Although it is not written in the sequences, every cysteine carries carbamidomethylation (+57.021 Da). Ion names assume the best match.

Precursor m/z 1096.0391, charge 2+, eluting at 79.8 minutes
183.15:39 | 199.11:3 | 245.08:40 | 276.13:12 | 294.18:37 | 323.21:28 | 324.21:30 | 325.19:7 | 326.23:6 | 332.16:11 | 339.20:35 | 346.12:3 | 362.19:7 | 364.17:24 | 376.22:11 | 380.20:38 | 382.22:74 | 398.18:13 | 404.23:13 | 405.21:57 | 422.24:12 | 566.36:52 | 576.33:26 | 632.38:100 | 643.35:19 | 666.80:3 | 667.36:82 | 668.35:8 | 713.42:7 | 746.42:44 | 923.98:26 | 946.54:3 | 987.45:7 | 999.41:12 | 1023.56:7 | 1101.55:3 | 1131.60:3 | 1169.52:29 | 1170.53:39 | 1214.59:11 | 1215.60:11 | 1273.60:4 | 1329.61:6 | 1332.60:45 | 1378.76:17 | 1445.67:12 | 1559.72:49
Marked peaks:
- y2+ +FK, 294.18
- y3+ +Q, 422.24
- y5+ +PI, 632.38
- y6+ +N, 746.42
- b2+ +DE, 245.08
- b3+ +T, 346.12
- b9+, 999.41
- b11+ +GL, 1169.52
- b12+ +Y, 1332.60
- b12++, 666.80
- b13+ +I, 1445.67
- b14+ +N, 1559.72
- y3-H2O+, 404.23
- y3-NH3+, 405.21
- internal INP, 325.19
- internal PFS, 332.16
- internal PIQ, 339.20
- b11+ isotope, 1170.53
Candidates, best first:
* DETPFSHGQGLYINPIQFK - 99%
Calculated monoisotopic mass: 2190.0746 Da
Intensity explained: 49%
Bonds covered: 9 of 18
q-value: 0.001
Observed mass: 2190.064 Da
Residues the ladder does not order: D1-E2, P4-Q9, G10-L11, P15-I16, F18-K19

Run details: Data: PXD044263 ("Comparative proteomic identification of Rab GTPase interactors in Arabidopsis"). organism=Arabidopsis thaliana. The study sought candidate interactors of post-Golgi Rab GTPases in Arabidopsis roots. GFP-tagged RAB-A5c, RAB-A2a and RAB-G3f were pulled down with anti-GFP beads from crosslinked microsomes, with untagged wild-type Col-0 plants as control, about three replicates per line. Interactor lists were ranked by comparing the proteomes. Sample conditions: strain: Col-0; material: roots; treatment: naphthyl acetic acid; dose: 5 µM; time: 3 days after treatment (17 days growth); medium: 0.3x Murashige and Skoog, 1% sucrose, liquid; extract: anti-GFP co-immunoprecipitation of crosslinked microsomes. Proteins were subjected to digestion with trypsin. Measurements were performed with Q Exactive as the instrument.